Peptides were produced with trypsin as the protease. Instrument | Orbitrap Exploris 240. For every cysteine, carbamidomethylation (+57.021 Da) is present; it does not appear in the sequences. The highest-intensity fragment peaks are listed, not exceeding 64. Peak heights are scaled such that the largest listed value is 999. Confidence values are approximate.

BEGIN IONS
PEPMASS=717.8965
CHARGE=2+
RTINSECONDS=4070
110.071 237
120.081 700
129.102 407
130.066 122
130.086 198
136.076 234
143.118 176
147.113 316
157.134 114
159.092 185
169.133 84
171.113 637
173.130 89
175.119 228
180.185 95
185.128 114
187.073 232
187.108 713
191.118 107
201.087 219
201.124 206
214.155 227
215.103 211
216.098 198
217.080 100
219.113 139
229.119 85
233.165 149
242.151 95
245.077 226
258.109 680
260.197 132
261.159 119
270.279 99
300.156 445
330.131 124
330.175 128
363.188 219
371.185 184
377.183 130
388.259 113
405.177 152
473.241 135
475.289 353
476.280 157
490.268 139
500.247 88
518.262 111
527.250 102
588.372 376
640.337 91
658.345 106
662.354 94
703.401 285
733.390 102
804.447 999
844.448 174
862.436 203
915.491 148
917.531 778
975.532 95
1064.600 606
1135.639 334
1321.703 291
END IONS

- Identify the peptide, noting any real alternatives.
  IGEAFLTDLSQLK
Conf.: 0.99
Next best: nothing close

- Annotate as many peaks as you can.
  147.113: y1 +K
260.197: y2 +L
388.259: y3 +Q
475.289: y4 +S
588.372: y5 +L
703.401: y6 +D
804.447: y7 +T
917.531: y8 +L
1064.600: y9 +F
1135.639: y10 +A
1321.703: y12 +GE
171.113: b2 +IG
300.156: b3 +E
518.262: b5 +AF
129.102: y1-H2O
130.086: y1-NH3
500.247: b5-H2O
143.118: a2
490.268: a5
173.130: int. LS-CO
187.073: int. GE
191.118: int. AF-CO
201.087: int. EA
201.124: int. LS
214.155: int. QL-CO
216.098: int. SQ
217.080: int. TD
219.113: int. AF
229.119: int. DL
233.165: int. FL-CO
242.151: int. QL
258.109: int. GEA
261.159: int. FL
405.177: int. GEAF
120.081: F immonium
Likely co-fragmented peptide: DVDEIEAWISEK (2+, m/z 717.34): b2 215.103, b3 330.131, y3 363.188, y5 662.354, y6 733.390, y7 862.436